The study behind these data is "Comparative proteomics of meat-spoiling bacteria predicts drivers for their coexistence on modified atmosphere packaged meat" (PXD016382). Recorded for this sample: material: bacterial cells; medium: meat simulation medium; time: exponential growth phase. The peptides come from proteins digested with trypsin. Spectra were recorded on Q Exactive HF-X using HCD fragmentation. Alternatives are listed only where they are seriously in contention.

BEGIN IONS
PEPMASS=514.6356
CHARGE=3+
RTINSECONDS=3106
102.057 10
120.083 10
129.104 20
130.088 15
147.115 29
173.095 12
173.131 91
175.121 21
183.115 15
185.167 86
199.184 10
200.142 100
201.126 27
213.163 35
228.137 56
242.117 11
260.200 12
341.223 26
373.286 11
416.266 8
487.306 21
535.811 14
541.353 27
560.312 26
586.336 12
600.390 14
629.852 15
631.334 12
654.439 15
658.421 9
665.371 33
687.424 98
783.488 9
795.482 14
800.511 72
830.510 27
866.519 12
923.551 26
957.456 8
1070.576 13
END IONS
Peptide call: VLASTFGAHAVDLLK (99%)
Modified residues: none | Molecular formula: C71H116N18O20 | Error: +15.3 ppm | Matched intensity: 33% | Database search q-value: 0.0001 | Stretches of unproven order: V1-L2, A10-D12
Annotated peaks: {"147.12": "y1", "260.20": "y2", "373.29": "y3", "658.42": "y6", "795.48": "y7", "866.52": "y8", "923.55": "y9", "535.81": "y10++", "586.34": "y11++", "629.85": "y12++", "665.37": "y13++", "213.16": "b2", "129.10": "y1-H2O", "130.09": "y1-NH3", "185.17": "a2", "120.08": "imm F"}
Likely also present: NLISLAIQR, 2+, precursor 514.32. Ions: y1 175.12, b2 228.14, b3 341.22, y3 416.27, y4 487.31, y5 600.39, y6 687.42, y7 800.51